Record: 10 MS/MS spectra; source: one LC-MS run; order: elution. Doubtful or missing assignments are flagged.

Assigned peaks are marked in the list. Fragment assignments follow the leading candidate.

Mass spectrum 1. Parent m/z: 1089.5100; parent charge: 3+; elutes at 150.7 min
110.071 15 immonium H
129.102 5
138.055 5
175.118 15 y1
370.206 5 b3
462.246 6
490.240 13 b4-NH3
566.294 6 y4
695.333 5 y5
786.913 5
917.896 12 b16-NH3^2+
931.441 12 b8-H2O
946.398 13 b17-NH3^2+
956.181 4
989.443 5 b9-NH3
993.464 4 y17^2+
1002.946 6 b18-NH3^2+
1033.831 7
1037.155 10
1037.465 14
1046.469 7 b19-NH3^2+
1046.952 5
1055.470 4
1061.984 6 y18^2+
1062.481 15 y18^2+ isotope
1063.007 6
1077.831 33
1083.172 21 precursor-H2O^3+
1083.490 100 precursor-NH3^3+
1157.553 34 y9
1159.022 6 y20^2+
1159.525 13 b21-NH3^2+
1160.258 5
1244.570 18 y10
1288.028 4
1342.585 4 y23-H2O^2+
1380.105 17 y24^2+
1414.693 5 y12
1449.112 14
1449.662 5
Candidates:
  QQLHGQEQGHHGQEEQGLSPEHVEVYER via the M+1 peak: high
Bond coverage: 11 of 27; From protein: Protamine-2 (PRM2, P04554); Taxon: Homo sapiens

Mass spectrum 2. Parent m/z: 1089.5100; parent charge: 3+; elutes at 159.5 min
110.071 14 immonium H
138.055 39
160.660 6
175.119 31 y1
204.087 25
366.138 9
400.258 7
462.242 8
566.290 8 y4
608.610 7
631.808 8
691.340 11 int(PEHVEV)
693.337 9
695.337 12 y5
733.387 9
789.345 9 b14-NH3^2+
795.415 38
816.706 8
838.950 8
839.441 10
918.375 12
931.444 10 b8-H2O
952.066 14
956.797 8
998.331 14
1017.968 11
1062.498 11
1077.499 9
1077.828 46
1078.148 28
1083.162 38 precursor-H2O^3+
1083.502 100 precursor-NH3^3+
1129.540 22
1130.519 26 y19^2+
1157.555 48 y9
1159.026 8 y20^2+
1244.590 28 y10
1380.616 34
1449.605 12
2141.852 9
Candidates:
  QQLHGQEQGHHGQEEQGLSPEHVEVYER via the M+1 peak: moderate
  QQLHGQ(+0.98)EQGHHGQEEQGLSPEHVEVYER: very low
From protein: Protamine-2 (PRM2, P04554); Taxon: Homo sapiens

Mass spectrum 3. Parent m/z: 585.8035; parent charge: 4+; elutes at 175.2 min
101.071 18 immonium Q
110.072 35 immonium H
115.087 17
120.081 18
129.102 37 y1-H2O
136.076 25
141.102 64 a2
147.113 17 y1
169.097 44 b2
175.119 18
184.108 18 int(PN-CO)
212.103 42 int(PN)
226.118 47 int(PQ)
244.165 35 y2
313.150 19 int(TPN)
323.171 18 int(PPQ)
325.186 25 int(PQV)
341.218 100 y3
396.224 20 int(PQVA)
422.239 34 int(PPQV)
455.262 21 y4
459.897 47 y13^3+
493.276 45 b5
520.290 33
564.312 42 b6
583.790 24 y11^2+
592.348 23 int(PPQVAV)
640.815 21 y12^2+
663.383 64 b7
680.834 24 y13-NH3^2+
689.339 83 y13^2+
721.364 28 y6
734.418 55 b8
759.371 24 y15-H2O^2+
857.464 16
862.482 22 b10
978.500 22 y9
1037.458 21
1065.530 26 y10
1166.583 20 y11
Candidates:
  APPQVAVAAGTPNTSGSIHENPPK: very high
Bond coverage: 16 of 23; From protein: IQ domain-containing protein N (IQCN, Q9H0B3); Taxon: Homo sapiens

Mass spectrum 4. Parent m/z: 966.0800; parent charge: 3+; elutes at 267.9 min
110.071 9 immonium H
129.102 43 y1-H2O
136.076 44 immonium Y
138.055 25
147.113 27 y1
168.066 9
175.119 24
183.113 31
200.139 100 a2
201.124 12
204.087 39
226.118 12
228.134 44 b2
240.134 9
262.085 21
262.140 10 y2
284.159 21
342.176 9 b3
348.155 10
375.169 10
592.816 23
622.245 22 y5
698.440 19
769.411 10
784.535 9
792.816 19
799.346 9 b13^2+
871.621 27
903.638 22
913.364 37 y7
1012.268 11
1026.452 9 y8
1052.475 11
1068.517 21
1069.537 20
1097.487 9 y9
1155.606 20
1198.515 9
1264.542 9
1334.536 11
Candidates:
  NLNSEN(+0.98)EQLQEHC(+57.02)AMAIYQC(+57.02)AEDK: very low
  NLNSENEQ(+0.98)LQEHC(+57.02)AMAIYQC(+57.02)AEDK: very low
  NLNSENEQLQ(+0.98)EHC(+57.02)AMAIYQC(+57.02)AEDK: very low
  NLNSENEQLQEHC(+57.02)AMAIYQC(+57.02)AEDK via the M+1 peak: very low
From protein: Outer dynein arm-docking complex subunit 2 (ODAD2, Q5T2S8); Taxon: Homo sapiens

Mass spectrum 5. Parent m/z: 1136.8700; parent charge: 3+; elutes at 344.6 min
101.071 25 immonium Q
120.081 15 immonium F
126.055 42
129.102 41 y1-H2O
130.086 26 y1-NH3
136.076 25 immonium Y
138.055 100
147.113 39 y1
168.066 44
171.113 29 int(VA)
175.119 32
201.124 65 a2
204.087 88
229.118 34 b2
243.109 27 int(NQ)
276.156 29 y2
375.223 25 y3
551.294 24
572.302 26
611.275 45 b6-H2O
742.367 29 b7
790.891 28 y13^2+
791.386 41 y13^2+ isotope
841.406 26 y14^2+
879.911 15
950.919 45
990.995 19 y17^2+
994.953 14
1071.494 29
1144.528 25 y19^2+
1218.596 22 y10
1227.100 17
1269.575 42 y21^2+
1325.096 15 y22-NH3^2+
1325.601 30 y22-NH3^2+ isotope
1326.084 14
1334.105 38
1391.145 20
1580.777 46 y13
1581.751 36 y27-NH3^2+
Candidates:
  EVASNQLQSYFC(+57.02)GELTPHQC(+57.02)VEVENIVEK via the M+1 peak: high
Bond coverage: 11 of 28; From protein: Fibrous sheath-interacting protein 2 (FSIP2, Q5CZC0); Taxon: Homo sapiens

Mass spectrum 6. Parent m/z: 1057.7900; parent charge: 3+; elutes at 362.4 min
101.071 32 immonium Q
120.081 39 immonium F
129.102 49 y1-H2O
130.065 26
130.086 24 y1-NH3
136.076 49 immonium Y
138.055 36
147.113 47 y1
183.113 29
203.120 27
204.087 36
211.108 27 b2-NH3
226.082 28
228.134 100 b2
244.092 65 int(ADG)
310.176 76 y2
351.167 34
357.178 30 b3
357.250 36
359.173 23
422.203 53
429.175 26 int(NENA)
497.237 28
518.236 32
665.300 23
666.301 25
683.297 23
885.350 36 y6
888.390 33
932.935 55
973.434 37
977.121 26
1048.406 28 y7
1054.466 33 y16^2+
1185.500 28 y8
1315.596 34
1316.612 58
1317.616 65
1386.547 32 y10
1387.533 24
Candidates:
  INENADGSFDYGLFQINSHYWC(+57.02)NDYK via the M+1 peak: moderate
  INEN(+0.98)ADGSFDYGLFQINSHYWC(+57.02)NDYK: very low
  INENADGSFDYGLFQIN(+0.98)SHYWC(+57.02)NDYK: very low
From protein: Lysozyme-like protein 6 (LYZL6, O75951); Taxon: Homo sapiens

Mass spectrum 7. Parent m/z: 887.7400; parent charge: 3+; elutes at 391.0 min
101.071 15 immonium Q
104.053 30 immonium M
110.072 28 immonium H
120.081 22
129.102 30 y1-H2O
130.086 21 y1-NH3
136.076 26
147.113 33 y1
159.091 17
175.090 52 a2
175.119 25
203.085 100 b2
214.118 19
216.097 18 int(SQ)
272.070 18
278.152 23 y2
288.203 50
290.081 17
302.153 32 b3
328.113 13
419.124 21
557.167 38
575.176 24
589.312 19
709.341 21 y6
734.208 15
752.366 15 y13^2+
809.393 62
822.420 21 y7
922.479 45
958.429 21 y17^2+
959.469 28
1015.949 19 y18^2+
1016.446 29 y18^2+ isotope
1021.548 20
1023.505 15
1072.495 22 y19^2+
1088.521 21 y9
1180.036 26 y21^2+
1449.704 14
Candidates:
  MAVSQIDGHMSGQMVEHLMNSVMK via the M+1 peak: high
Bond coverage: 11 of 23; From protein: A-kinase anchor protein 3 (AKAP3, O75969); Taxon: Homo sapiens

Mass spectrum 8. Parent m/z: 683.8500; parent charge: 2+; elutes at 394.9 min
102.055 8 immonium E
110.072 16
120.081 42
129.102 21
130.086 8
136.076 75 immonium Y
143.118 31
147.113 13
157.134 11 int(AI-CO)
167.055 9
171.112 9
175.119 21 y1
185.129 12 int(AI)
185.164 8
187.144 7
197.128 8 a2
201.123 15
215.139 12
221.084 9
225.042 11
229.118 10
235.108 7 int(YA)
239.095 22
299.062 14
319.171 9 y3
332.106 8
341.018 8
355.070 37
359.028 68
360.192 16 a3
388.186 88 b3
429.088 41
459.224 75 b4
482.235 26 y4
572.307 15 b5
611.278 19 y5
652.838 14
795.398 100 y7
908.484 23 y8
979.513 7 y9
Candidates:
  (-17.03)-QLYAIIAEYGSR: high
Bond coverage: 7 of 11; From protein: SUN domain-containing protein 3 (SUN3, Q8TAQ9); Taxon: Homo sapiens

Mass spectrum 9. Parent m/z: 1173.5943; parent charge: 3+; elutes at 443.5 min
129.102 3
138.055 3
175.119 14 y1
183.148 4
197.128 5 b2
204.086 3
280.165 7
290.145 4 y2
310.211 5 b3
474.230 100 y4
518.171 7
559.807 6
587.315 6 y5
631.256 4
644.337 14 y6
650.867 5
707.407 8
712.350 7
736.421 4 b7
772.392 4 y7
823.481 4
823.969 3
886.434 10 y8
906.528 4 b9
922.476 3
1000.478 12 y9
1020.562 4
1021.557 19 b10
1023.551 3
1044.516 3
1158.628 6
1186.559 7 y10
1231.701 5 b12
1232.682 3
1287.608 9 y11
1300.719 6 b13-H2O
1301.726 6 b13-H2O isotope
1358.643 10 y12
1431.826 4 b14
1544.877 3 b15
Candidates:
  VPIPITN(+0.98)GLDPLSLLTDDADVATWNNQGLPSDR: very high
Bond coverage: 19 of 32; From protein: Dynein axonemal heavy chain 17 (DNAH17, Q9UFH2); Taxon: Homo sapiens

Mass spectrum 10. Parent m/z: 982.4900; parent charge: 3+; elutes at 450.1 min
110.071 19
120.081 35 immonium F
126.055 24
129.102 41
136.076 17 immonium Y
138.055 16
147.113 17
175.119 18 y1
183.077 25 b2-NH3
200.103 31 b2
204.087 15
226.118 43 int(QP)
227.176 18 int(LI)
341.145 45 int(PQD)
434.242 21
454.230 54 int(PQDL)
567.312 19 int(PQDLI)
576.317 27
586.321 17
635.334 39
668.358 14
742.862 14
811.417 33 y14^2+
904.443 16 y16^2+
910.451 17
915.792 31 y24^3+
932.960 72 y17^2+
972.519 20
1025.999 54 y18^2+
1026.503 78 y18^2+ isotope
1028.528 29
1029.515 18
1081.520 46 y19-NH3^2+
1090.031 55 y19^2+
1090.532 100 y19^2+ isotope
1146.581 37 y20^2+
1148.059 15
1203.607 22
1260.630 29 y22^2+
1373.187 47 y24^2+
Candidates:
  AQPQDLIQWGADYFEALSRGETPPVR via the M+1 peak: high
Bond coverage: 9 of 25; From protein: Ropporin-1B (ROPN1B, Q9BZX4); Taxon: Homo sapiens

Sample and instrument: Material from Homo sapiens was analysed. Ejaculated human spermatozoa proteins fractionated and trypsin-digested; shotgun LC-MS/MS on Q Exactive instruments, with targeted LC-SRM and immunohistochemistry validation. Sample details: material: ejaculated spermatozoa. Digestion protease: trypsin. These are HCD spectra.